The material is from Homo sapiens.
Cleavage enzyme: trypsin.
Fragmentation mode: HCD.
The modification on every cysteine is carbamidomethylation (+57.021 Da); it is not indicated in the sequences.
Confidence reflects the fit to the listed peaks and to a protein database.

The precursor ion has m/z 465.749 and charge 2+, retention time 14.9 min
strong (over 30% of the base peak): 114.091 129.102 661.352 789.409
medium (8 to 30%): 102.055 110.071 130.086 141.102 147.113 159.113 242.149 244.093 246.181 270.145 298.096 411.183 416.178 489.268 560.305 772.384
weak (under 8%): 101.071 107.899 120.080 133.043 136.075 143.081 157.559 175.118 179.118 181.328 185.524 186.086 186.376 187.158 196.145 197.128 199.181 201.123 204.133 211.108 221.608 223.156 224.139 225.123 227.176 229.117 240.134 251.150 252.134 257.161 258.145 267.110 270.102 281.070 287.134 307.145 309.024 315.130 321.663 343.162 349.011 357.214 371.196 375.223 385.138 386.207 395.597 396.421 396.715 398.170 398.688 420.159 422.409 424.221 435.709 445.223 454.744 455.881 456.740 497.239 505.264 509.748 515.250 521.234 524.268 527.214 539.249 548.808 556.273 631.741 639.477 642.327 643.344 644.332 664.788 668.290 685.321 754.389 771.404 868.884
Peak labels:
- y1, 147.11
- y2, 246.18
- y3, 375.22
- y4, 489.27
- y5, 560.31
- y6, 661.35
- y7, 789.41
- b2, 270.15
- b3, 371.20
- b5, 556.27
- b6, 685.32
- y1-H2O, 129.10
- y1-NH3, 130.09
- y3-H2O, 357.21
- y6-H2O, 643.34
- y6-NH3, 644.33
- y7-H2O, 771.40
- y7-NH3, 772.38
- y7-H2O^2, 386.21
- b2-H2O, 252.13
- b4-H2O, 424.22
- b5-NH3, 539.25
- b6-NH3, 668.29
- a1, 114.09
- a2, 242.15
- precursor-H2O^2, 456.74
- internal AN, 186.09
- internal EV-CO, 201.12
- internal EV-H2O, 211.11
- internal EV, 229.12
- internal NE, 244.09
- internal TAN, 287.13
- internal ANE, 315.13
- internal NEV, 343.16
- internal TANE, 416.18
- imm(Q), 101.07
- imm(E), 102.06
Hits:
1. (+42.01)-VQTANEVK (prob. 99%)
Formula: C39H67N11O15 | Calculated monoisotopic mass: 929.4818 Da | Matched intensity: 66% | Bonds covered: 7 of 7 | Source protein: Kinesin-1 heavy chain (KIF5B, P33176) | Organism: Homo sapiens | Observed mass: 929.483 Da | Residues whose order the peaks leave open: none